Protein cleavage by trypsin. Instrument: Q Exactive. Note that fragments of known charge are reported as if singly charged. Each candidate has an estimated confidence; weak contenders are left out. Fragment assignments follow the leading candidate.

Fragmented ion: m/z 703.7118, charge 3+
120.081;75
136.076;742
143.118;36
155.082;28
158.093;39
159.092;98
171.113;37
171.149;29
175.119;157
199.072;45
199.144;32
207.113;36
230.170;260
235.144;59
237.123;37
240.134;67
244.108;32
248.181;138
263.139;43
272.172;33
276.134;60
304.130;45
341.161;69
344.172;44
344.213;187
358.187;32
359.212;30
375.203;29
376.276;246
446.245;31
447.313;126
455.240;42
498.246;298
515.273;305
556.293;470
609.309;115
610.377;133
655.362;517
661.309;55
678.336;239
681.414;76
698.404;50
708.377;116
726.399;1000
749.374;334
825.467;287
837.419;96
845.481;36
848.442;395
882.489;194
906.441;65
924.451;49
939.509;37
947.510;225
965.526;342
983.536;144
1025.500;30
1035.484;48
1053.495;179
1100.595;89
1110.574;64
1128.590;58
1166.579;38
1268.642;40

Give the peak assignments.
376.28 (y1), 447.31 (y2), 610.38 (y3), 681.41 (y4), 359.21 (b1), 446.25 (b2), 609.31 (b3), 708.38 (b4), 837.42 (b5), 924.45 (b6), 1053.50 (b7), 1166.58 (b8), 906.44 (b6-H2O), 1035.48 (b7-H2O), 1025.50 (a7), 136.08 (Imm-Y), 230.17 (tag ion)

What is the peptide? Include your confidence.
(tmt)-ESYVESELVYAYAK(tmt)
Chance of being right: 0.99

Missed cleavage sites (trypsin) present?
There are none.